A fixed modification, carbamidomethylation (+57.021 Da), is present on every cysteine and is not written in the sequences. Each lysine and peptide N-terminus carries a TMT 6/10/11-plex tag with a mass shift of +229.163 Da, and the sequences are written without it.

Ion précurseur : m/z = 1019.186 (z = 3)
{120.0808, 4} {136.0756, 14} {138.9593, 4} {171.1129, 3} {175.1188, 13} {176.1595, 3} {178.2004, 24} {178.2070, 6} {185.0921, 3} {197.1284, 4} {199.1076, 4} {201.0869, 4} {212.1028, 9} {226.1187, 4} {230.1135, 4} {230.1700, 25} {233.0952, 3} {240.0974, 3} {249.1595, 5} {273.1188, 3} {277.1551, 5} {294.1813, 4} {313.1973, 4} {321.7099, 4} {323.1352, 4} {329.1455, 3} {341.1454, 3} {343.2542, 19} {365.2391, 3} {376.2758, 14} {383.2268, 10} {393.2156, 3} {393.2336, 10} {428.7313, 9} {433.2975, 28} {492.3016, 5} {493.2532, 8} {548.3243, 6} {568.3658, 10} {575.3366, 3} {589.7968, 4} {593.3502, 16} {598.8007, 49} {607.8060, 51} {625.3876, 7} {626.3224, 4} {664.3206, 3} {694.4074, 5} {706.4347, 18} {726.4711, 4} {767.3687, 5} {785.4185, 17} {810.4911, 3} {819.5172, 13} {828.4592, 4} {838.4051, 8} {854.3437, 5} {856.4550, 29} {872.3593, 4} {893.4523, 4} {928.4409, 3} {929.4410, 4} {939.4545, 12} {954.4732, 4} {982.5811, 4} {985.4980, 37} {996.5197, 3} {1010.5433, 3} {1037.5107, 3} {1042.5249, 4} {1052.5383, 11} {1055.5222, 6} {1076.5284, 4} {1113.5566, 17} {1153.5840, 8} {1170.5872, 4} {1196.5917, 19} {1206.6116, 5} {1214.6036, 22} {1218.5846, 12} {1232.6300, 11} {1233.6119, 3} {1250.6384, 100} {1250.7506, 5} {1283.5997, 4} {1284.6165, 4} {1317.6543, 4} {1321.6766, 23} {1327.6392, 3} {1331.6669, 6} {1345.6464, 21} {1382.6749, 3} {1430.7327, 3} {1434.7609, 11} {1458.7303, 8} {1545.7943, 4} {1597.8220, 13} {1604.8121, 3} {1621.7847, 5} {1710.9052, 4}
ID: LPQGCAEQTMIYLAPTLTASNYLDR - near certain
Formula: C131[13C]4H216N33[15N]O42S2
Cleavages seen: 19 of 24
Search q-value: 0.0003
Source protein: Complement C4-B (C4b, P01029)
Location: 1002-1026
Precursor neutral mass: 3054.536 Da
Order taken from the database: P2-Q3, S20-D24
Interpreted peaks: 175.1188 (y1+); 767.3687 (y6+); 838.4051 (y7+); 939.4545 (y8+); 1052.5383 (y9+); 1153.5840 (y10+); 1250.6384 (y11+); 1321.6766 (y12+); 1434.7609 (y13+); 1597.8220 (y14+); 1710.9052 (y15+); 343.2542 (b1+); 568.3658 (b3+); 625.3876 (b4+); 785.4185 (b5+); 856.4550 (b6+); 985.4980 (b7+); 1113.5566 (b8+); 1214.6036 (b9+); 1345.6464 (b10+); 1458.7303 (b11+); 1621.7847 (b12+); 273.1188 (y2-NH3+); 1232.6300 (y11-H2O+); 1233.6119 (y11-NH3+); 1196.5917 (b9-H2O+); 1327.6392 (b10-H2O+); 828.4592 (a6+); 1317.6543 (a10+); 1430.7327 (a11+); 171.1129 (int(PT-CO)); 199.1076 (int(PT)); 201.0869 (int(AE)); 212.1028 (int(QT-H2O)); 226.1187 (int(PQ)); 230.1135 (int(QT)); 233.0952 (int(TM)); 249.1595 (int(IY-CO)); 277.1551 (int(IY)); 329.1455 (int(AEQ)); 383.2268 (int(LAPT)); 136.0756 (imm. Y); 230.1700 (intact tag)

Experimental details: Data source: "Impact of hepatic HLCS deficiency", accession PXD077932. This one is from Mus musculus. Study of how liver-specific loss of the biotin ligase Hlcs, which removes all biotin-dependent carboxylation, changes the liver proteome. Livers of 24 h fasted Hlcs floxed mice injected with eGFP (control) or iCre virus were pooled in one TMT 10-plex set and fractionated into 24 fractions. Enzyme used for proteolysis: trypsin. Fragmentation was carried out by HCD, with Orbitrap Fusion Lumos as the instrument.